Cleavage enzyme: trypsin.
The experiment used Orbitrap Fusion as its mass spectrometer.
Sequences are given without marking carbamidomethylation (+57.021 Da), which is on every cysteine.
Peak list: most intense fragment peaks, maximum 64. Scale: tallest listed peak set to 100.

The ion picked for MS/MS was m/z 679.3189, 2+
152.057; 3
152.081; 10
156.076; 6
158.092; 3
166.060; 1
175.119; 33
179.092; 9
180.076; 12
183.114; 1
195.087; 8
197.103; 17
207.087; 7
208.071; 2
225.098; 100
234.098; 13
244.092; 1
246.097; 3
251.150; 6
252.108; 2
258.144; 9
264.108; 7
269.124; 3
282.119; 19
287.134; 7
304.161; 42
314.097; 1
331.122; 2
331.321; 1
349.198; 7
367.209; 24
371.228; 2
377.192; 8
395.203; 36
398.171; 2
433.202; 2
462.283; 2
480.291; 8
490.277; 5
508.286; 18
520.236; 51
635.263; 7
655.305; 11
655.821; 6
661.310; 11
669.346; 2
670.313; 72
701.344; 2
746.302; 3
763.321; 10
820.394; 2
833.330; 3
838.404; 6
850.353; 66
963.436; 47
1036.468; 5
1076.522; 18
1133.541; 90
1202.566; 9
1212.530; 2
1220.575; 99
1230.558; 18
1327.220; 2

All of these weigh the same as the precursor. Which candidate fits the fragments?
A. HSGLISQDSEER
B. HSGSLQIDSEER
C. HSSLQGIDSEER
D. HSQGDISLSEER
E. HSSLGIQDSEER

A = HSGLISQDSEER.

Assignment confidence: very strong, 99%
Peak assignments:
y1-NH3: 158.092
y1: 175.119
a2: 197.103
b2-H2O: 207.087
b2: 225.098
internal-QD: 244.092
internal-SGL: 258.144
b3-H2O: 264.108
b3: 282.119
y2-NH3: 287.134
y2: 304.161
internal-SQD: 331.122
a4: 367.209
internal-SGLI: 371.228
b4-H2O: 377.192
b4: 395.203
y3: 433.202
a5: 480.291
b5-H2O: 490.277
b5: 508.286
y4: 520.236
y5: 635.263
precursor-H2O++: 670.313
y6: 763.321
b8-H2O: 820.394
y7-NH3: 833.330
b8: 838.404
y7: 850.353
y8: 963.436
b10-H2O: 1036.468
y9: 1076.522
y10: 1133.541
y11-H2O: 1202.566
y11: 1220.575